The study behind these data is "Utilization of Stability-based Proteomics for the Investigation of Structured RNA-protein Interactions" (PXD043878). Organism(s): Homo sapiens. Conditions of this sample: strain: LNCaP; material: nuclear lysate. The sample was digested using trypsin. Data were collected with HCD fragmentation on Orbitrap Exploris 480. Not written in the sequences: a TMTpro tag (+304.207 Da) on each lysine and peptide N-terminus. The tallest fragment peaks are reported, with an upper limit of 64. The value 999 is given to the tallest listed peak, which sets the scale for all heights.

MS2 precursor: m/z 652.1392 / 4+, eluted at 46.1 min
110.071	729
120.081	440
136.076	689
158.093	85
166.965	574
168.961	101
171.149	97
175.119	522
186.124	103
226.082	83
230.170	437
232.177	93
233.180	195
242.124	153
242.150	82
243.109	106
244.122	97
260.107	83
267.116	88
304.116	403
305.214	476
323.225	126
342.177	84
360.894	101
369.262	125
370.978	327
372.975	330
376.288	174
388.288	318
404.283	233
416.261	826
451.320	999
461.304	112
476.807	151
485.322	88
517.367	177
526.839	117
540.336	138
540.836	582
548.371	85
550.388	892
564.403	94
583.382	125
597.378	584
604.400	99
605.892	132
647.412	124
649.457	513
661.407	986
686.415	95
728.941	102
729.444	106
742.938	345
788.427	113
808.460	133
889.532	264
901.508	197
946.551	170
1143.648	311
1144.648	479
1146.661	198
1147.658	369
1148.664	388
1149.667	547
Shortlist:
- KTNQLQYMQNVVVK, 99%
Precursor mass error: +1.3 ppm
Intensity explained: 36%
Cleavages seen: 10 of 13
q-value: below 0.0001
From protein: Bromodomain-containing protein 3 (BRD3, Q15059)
Order not shown by the fragments: T2-N3, Q9-V11
Identified fragments:
136.08	imm(Y)
305.21	whole tag
342.18	internal-QNV
369.26	b1(2+)
451.32	y1
476.81	b3(2+)
540.84	b4(2+)
550.39	y2
597.38	b5(2+)
649.46	y3
661.41	b6(2+)
742.94	b7(2+)
808.46	b8(2+)